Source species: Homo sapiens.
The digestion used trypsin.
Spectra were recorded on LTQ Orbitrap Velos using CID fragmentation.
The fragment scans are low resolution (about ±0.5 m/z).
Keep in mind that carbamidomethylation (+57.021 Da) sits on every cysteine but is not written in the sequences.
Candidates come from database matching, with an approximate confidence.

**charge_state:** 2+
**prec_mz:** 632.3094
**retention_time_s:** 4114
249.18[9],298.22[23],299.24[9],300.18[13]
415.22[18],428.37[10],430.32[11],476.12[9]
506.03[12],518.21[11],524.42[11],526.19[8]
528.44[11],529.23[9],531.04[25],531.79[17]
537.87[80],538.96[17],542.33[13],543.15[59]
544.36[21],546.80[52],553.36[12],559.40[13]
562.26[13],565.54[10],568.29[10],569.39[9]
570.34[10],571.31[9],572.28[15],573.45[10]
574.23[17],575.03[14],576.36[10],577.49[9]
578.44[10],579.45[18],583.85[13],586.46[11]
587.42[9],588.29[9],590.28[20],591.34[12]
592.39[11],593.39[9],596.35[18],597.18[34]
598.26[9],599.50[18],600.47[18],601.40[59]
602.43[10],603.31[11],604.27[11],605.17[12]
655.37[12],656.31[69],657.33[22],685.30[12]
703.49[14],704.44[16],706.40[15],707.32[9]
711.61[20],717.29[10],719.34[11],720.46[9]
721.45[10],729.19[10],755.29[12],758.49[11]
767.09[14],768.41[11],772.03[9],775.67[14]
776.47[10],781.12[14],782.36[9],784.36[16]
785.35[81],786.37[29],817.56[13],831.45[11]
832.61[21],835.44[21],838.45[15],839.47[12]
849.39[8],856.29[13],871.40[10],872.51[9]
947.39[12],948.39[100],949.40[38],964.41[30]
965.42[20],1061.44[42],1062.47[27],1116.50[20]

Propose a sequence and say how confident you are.
TTIYEIQDDR[Label:13C(6)15N(4)]
Confidence in the match: 0.99

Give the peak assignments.
* 298.22 = b3-H2O
* 300.18 = y2
* 415.22 = y3
* 526.19 = y4-NH3
* 543.15 = y4
* 590.28 = b5-H2O
* 656.31 = y5
* 657.33 = y5 isotope
* 785.35 = y6
* 786.37 = y6 isotope
* 849.39 = b7
* 947.39 = b8-NH3
* 948.39 = y7
* 949.40 = y7 isotope
* 964.41 = b8
* 965.42 = b8 isotope
* 1061.44 = y8